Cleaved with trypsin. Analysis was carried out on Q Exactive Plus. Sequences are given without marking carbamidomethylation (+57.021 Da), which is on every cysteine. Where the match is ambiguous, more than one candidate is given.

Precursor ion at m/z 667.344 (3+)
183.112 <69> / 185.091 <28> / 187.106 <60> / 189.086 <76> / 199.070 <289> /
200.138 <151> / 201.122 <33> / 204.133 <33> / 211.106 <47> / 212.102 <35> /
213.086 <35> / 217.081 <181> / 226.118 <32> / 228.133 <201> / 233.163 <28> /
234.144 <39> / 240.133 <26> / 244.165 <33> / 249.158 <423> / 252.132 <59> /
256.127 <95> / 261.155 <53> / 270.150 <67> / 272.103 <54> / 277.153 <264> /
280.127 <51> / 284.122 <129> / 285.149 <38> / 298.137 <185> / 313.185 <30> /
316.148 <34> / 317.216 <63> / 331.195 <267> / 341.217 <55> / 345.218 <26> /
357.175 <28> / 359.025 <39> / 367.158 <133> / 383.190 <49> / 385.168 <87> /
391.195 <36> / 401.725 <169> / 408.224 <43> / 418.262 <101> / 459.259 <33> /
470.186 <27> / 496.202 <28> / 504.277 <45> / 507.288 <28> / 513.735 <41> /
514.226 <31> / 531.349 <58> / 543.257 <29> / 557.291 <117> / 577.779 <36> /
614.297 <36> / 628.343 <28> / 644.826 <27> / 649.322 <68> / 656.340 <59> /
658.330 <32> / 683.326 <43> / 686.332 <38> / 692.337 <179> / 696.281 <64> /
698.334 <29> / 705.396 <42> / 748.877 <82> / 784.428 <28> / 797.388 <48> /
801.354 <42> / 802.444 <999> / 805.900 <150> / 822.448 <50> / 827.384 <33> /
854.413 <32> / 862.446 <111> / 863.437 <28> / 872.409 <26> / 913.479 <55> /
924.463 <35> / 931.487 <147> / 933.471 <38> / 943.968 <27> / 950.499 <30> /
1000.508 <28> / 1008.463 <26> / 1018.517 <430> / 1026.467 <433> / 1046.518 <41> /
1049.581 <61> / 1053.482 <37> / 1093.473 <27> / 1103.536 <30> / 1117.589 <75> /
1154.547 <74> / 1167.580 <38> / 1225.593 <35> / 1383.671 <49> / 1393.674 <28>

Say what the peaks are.
y2 (234.144); y3 (331.195); y5 (557.291); y6 (686.332); y7 (801.354); y9 (1026.467); y9²⁺ (513.735); y10 (1154.547); y10²⁺ (577.779); y11 (1225.593); y13 (1383.671); y13²⁺ (692.337); y14²⁺ (748.877); y15²⁺ (805.900); y16²⁺ (862.446); y17²⁺ (943.968); b2 (277.153); b4 (504.277); y3-H2O (313.185); y9-H2O (1008.463); y13-H2O²⁺ (683.326); y15-NH3²⁺ (797.388); a2 (249.158); precursor²⁺ (1000.508); int. INL (341.217); int. YIN (391.195); int. PQDE (470.186); int. PQDEPE (696.281)

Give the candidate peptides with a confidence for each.
LYINLGTAKPQDEPEPSK (confidence 90%)

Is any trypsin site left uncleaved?
Zero.

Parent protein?
MHD domain-containing protein (AP2mu, B7FSB1), residues 133 to 150.

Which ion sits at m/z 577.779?
The peak at m/z 577.779 belongs to y10²⁺, i.e. the last 10 residues (KPQDEPEPSK), charge 2+.